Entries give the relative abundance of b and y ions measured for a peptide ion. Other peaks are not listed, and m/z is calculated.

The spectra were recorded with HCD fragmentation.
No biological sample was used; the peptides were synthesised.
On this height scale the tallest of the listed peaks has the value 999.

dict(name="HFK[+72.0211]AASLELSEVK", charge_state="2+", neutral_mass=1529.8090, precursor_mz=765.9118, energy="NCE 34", mzs=[147.113,285.135,1046.573,956.484,1246.689,246.181,485.251,827.441,627.325,1393.757,714.357,904.499,1285.642,556.288,704.383,575.340,975.536,1156.600,1069.568,462.256,817.467,478.745], intensities=[999,888,668,660,476,394,282,270,247,213,205,195,187,183,181,157,152,133,131,122,96,75], ion=["y1","b2","y10","b8","y11","y2","b3","b7","b5","y12","b6","y8","b11","b4","y6","y5","y9","b10","b9","y4","y7","b8^2"])

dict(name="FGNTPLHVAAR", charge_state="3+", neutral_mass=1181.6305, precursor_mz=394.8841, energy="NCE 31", mzs=[382.232,175.119,763.457,518.288,553.320,277.164,416.262,432.756,205.097,317.193,666.405,384.195,333.706,489.778,246.156,864.505,767.383,319.140], intensities=[999,858,795,683,587,485,460,387,338,256,199,152,131,69,56,44,34,14], ion=["y7^2","y1","y7","y10^2","y5","y5^2","y4","y8^2","b2","y3","y6","b7^2","y6^2","y9^2","y2","y8","b7","b3"])

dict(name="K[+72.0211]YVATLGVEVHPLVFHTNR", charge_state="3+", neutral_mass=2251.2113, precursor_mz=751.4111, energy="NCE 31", mzs=[527.268,983.542,175.119,463.255,364.187,859.970,895.489,945.023,1120.601,752.905,492.275,560.804,886.489,674.337,1348.712,773.405,534.292,610.338,517.282,1504.802,635.346,805.445,674.860,1447.781,1219.669,289.162,1132.625], intensities=[999,491,435,303,273,220,210,186,137,136,109,84,69,56,54,50,42,42,38,37,36,34,31,21,16,12,8], ion=["y4","y8","y1","b3","b2","y15^2","y16^2","y17^2","y9","y13^2","y8^2","y9^2","y7","y5","y11","y6","b4","y10^2","b9^2","y13","b11^2","b7","y11^2","y12","y10","y2","b10"])

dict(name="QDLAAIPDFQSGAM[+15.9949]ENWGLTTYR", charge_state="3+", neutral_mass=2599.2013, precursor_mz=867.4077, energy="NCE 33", mzs=[175.119,357.177,896.462,244.093,710.383,428.214,1010.505,499.251,1139.548,338.182,540.278], intensities=[999,990,928,855,559,417,389,329,258,252,244], ion=["y1","b3","y7","b2","y6","b4","y8","b5","y9","y2","y4"])

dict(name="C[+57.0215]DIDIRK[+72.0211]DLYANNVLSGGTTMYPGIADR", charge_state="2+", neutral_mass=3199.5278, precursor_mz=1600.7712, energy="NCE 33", mzs=[628.341,1238.583,1438.699,791.405,175.119,1325.615], intensities=[999,501,424,415,414,401], ion=["y6","y12","y14","y7","y1","y13"])